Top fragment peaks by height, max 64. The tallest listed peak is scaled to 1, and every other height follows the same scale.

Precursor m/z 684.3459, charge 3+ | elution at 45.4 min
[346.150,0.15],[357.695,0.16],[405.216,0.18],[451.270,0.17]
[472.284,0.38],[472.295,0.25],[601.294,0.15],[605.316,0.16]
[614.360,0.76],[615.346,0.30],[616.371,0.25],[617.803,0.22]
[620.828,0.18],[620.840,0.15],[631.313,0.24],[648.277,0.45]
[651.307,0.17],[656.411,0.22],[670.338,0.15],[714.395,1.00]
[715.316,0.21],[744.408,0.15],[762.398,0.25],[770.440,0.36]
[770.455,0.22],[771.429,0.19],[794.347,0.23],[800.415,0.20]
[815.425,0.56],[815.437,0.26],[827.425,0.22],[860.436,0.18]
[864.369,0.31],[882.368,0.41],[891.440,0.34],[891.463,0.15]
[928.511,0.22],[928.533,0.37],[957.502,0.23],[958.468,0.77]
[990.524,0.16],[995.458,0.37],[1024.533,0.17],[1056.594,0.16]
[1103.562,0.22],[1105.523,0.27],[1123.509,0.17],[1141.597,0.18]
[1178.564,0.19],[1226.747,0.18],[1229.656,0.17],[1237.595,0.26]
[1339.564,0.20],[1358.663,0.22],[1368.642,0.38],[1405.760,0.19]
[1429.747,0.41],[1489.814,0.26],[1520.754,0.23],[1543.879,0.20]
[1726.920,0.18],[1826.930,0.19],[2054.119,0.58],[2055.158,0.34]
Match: RFNDDFSLQLTPSFVHK (90%)
Calculated monoisotopic mass: 2050.0272 Da
Precursor error: -5.5 ppm
Intensity explained: 23%
Backbone bonds with an ion: 6 of 16
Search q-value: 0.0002
Neutral mass: 2050.016 Da
Annotation: 714.395 -> y6; 648.277 -> b5; 882.368 -> b7; 995.458 -> b8; 928.533 -> y8; 864.369 -> b7-H2O; 1105.523 -> b9-H2O; 815.437 -> y7; 1123.509 -> b9; 357.695 -> y6 2+; 1056.594 -> y9

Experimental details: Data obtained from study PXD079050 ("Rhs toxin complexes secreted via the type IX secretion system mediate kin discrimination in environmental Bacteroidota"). The sample material stems from Chryseobacterium nematophagum. Sample details: material: culture supernatant (secreted proteins); genotype: wild type; time: overnight culture; extract: TCA precipitation. Protease: trypsin. Acquired on timsTOF HT.